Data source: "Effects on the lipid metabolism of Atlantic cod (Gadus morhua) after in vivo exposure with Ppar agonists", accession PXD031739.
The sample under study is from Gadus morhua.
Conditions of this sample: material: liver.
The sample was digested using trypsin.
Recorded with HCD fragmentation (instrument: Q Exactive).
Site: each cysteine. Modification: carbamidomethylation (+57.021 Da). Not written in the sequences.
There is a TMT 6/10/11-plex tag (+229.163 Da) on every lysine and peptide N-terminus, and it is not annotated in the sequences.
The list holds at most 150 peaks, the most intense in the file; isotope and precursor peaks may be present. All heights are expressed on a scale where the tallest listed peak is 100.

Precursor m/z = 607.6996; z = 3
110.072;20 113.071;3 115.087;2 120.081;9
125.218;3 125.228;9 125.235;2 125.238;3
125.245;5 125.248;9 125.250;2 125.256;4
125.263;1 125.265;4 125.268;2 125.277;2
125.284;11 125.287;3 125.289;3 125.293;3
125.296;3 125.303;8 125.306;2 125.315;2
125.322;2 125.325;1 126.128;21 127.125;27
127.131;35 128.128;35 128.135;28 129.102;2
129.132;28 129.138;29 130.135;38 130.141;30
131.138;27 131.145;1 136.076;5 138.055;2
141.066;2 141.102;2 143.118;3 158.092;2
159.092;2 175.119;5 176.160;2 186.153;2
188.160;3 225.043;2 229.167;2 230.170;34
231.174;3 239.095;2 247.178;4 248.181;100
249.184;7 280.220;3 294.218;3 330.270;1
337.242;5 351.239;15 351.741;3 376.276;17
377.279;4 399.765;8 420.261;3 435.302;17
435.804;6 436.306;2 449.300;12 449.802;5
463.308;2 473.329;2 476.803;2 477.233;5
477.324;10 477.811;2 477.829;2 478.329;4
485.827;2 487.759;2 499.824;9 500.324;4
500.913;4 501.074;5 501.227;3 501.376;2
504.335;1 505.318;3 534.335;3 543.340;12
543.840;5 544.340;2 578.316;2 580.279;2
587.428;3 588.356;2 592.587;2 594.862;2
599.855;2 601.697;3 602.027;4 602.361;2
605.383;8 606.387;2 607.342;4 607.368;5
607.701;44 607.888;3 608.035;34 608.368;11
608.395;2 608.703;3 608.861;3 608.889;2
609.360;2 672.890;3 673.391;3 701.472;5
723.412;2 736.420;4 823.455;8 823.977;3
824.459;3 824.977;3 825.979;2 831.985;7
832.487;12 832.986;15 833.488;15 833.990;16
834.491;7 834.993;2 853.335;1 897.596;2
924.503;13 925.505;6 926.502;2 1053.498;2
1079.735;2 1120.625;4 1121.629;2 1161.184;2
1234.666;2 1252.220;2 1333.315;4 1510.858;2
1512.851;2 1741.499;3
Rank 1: KNPVTSMQTK, probability 0.99
Modifications: only the fixed ones
Elemental formula: C71[13C]12H144N17[15N]3O22S
Calculated mass: 1820.0798 Da
Mass error: -1.6 ppm
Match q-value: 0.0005
Organism: Gadus morhua
Labelled peaks: {"126.128": "reporter", "127.125": "reporter", "127.131": "reporter", "128.128": "reporter", "128.135": "reporter", "129.132": "reporter", "129.138": "reporter", "130.135": "reporter", "130.141": "reporter", "131.138": "reporter", "131.145": "reporter", "230.170": "whole tag", "231.174": "whole tag M+1", "294.218": "b1^2", "351.239": "b2^2", "351.741": "b2^2 M+1", "376.276": "y1", "377.279": "y1 M+1", "399.765": "b3^2", "449.300": "b4^2", "449.802": "b4^2 M+1", "477.324": "y2", "478.329": "y2 M+1", "499.824": "b5^2", "500.324": "b5^2 M+1", "534.335": "b6-H2O^2", "543.340": "b6^2", "543.840": "b6^2 M+1", "544.340": "b6^2 M+2", "587.428": "b1", "588.356": "y3-NH3", "599.855": "b7-H2O^2", "601.697": "precursor-H2O^3", "602.027": "precursor-NH3^3", "602.361": "precursor-NH3^3 M+1", "605.383": "y3", "606.387": "y3 M+1", "607.701": "precursor^3", "608.035": "precursor^3 M+1", "608.368": "precursor^3 M+2", "608.703": "precursor^3 M+3", "672.890": "b8^2", "673.391": "b8^2 M+1", "701.472": "b2", "723.412": "b9^2", "736.420": "y4", "823.455": "y5", "824.459": "y5 M+1", "897.596": "b4", "924.503": "y6", "925.505": "y6 M+1", "926.502": "y6 M+2", "1120.625": "y8", "1121.629": "y8 M+1", "1234.666": "y9"}